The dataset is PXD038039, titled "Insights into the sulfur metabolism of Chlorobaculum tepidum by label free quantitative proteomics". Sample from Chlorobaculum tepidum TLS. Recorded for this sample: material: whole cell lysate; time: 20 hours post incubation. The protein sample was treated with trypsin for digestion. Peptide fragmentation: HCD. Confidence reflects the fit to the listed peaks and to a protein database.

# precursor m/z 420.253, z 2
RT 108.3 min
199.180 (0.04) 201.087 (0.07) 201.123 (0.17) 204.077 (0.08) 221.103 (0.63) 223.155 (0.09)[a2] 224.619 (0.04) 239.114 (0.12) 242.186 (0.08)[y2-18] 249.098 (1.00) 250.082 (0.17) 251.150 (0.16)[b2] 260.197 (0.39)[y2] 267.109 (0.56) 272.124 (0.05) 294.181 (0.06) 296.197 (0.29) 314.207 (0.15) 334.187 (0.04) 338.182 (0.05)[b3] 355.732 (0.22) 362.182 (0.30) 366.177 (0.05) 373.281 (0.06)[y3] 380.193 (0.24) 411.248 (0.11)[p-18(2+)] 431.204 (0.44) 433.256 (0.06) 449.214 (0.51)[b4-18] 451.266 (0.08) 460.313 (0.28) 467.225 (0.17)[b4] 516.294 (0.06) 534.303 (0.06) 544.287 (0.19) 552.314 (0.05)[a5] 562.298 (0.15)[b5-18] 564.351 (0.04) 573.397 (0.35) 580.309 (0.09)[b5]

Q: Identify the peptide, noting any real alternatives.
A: IHSEILK
Estimated probability: 90%

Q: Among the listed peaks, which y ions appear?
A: y2 and y3.

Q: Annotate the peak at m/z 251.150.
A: The peak at m/z 251.150 is the ion b2, which here means the first 2 residues (IH), charge 1+.

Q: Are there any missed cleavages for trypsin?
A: Missed cleavages: none.

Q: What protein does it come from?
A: Glycogen phosphorylase, muscle form (PYGM, P00489, Oryctolagus cuniculus), residues 459 to 465.